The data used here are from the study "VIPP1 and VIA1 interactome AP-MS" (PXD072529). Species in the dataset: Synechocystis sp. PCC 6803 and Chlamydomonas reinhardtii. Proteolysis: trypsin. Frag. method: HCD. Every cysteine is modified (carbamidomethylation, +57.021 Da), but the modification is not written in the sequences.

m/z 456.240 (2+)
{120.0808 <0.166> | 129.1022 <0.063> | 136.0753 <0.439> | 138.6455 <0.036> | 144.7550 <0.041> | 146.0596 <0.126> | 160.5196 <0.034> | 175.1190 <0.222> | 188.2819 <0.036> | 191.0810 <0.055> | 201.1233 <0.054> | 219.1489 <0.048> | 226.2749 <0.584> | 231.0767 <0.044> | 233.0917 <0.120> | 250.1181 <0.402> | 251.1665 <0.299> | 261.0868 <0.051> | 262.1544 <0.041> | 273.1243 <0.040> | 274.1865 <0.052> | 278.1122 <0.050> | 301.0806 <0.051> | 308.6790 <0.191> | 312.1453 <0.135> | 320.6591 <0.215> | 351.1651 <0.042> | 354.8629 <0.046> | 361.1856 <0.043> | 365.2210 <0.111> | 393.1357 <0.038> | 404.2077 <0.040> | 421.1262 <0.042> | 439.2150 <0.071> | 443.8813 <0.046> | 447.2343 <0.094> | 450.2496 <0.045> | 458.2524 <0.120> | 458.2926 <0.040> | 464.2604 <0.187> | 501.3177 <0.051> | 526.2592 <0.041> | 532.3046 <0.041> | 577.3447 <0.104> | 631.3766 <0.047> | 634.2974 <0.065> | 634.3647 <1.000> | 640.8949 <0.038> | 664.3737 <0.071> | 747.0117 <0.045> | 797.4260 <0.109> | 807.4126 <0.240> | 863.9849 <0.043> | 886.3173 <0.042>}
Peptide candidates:
1) NYGIW(kyn)VR, 90%
Modified residues: oxidation to kynurenine on W5
Calculated monoisotopic mass: 910.4661 Da
Backbone bonds with an ion: 6 of 6
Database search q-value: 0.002
Protein: 60S ribosomal protein L18a (CHLRE_01g047750v5, A8HN50)
Taxon: Chlamydomonas reinhardtii
Measured neutral mass: 910.465 Da
Order not shown by the fragments: none
Assigned peaks:
Imm-Y 136.0753
y1 175.1190
a2 250.1181
b2-NH3 261.0868
y2 274.1865
b2 278.1122
internal GIW(kyn) 361.1856
parent-H2O++ 447.2343
y3 464.2604
y4 577.3447
y5 634.3647
y6 797.4260